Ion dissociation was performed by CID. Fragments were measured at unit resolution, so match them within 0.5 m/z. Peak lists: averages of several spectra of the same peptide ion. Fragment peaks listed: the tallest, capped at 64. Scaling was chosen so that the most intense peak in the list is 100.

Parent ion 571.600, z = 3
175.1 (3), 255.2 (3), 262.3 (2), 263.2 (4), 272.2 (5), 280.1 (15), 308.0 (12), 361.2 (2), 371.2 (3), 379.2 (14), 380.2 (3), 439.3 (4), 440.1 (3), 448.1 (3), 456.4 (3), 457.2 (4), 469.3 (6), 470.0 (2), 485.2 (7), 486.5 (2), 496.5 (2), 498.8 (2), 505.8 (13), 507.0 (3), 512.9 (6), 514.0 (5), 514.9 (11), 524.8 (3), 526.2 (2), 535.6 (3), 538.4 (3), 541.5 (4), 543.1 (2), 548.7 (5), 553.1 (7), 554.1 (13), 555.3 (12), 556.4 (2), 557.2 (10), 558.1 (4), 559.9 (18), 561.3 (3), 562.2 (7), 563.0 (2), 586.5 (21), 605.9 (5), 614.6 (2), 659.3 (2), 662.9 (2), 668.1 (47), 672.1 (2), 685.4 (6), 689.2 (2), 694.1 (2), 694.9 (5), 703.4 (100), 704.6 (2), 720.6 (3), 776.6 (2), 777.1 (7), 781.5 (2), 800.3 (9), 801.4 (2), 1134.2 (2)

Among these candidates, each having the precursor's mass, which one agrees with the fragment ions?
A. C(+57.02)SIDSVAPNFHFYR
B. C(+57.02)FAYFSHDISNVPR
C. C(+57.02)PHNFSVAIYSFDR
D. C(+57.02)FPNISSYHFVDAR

B
The counts of b and y ions that match are 7 for A, 20 for B, 7 for C and 7 for D.

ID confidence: high
Peaks accounted for: 175.1: y(1) | 255.2: y(2)-NH3 | 272.2: y(2) | 280.1: a(2) | 308.0: b(2) | 371.2: y(3) | 379.2: b(3) | 380.2: b(3) iso1 | 457.2: b(7) 2+ | 485.2: y(4) | 505.8: b(8)-H2O 2+ | 512.9: y(9) 2+ | 514.9: b(8) 2+ | 554.1: y(5)-H2O | 586.5: y(10) 2+ | 668.1: y(11) 2+ | 685.4: y(6) | 689.2: b(5) | 703.4: y(12) 2+ | 777.1: y(13) 2+ | 800.3: y(7) | 801.4: y(7) iso1